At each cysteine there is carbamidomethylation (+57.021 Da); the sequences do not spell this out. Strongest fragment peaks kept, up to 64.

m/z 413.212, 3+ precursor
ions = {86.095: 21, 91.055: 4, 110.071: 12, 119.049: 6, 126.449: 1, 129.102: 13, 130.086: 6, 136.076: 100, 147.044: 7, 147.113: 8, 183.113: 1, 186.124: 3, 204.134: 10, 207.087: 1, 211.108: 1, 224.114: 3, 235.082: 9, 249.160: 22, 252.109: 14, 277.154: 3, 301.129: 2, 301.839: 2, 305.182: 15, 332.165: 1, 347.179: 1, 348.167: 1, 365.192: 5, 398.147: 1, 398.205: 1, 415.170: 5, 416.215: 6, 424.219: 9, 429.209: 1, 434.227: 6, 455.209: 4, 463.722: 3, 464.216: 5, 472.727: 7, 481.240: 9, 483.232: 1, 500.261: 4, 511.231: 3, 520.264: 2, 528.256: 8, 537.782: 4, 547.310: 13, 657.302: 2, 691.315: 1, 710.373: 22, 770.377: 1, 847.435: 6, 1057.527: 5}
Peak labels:
ion	m/z
y1	147.113
y2	204.134
y3	305.182
y4	434.227
y5	547.310
y6	710.373
y7	847.435
y7++	424.219
y8++	481.240
y9++	537.782
b2	277.154
b4	528.256
b5	691.315
y1-H2O	129.102
y1-NH3	130.086
y2-H2O	186.124
y4-H2O	416.215
y6-NH3++	347.179
y8-NH3++	472.727
y9-NH3	1057.527
b4-NH3	511.231
a2	249.160
a4	500.261
internal-NH-CO	224.114
internal-NH	252.109
internal-HY	301.129
internal-INH	365.192
internal-NHY	415.170
immonium L/I	86.095
immonium H	110.071
immonium Y	136.076
Best match: YINHYLETGK, probability 99%
Modified residues: none | Calculated monoisotopic mass: 1236.6139 Da | Share of listed intensity explained: 86% | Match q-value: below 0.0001 | Species: Sordaria macrospora | Neutral mass: 1236.614 Da | Order not fixed by the main ion series: none

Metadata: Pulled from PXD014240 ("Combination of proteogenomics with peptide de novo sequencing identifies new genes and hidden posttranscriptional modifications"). The sample analysed here came from Sordaria macrospora. Experimental condition: strain: R19027 (wild type); genotype: wild type; genome: PRJNA391581; material: mycelium; time: 7 days; medium: BMM liquid medium; method: trypsin digestion, pH 8. The peptides come from proteins digested with trypsin.